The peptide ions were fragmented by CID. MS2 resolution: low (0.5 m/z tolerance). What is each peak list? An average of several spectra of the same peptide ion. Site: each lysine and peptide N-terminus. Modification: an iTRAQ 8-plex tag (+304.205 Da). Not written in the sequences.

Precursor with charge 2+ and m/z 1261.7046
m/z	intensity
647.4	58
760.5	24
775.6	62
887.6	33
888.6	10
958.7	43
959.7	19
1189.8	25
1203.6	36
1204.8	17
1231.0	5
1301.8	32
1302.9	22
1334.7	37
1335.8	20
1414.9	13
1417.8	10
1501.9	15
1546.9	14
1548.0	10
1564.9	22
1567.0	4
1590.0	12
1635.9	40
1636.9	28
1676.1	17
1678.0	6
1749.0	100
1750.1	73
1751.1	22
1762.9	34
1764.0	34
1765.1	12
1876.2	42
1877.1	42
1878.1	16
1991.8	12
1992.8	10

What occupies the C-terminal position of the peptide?
Arginine (R).

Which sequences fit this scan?
VQDISSSSLLTEAIPLEFIR
Confidence: 0.99

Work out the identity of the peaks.
1749.0 = b14, 1750.1 = b14 M+1, 647.4 = b3, 958.7 = y8, 1876.2 = y17, 1877.1 = y17 M+1, 1635.9 = b13, 1334.7 = b10, 1203.6 = b9-H2O, 1762.9 = y16, 1764.0 = y16 M+1, 887.6 = y7, 1301.8 = y11, 1636.9 = b13 M+1, 760.5 = b4, 1302.9 = y11 M+1, 1564.9 = b12, 1335.8 = b10 M+1, 959.7 = y8 M+1, 1676.1 = y15, 1501.9 = y13, 1546.9 = b12-H2O, 1414.9 = y12, 888.6 = y7 M+1, 1417.8 = b11-H2O, 1548.0 = b12-H2O M+1

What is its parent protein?
Flavonol synthase/flavanone 3-hydroxylase (FLS1, Q96330), residues 6 to 25.

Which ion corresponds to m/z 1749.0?
Assignment for m/z 1749.0: b14, i.e. the first 14 residues (VQDISSSSLLTEAI), charge 1+.

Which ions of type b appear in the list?
b3, b4, b10, b12, b13 and b14.

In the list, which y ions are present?
y7, y8, y11, y12, y13, y15, y16 and y17.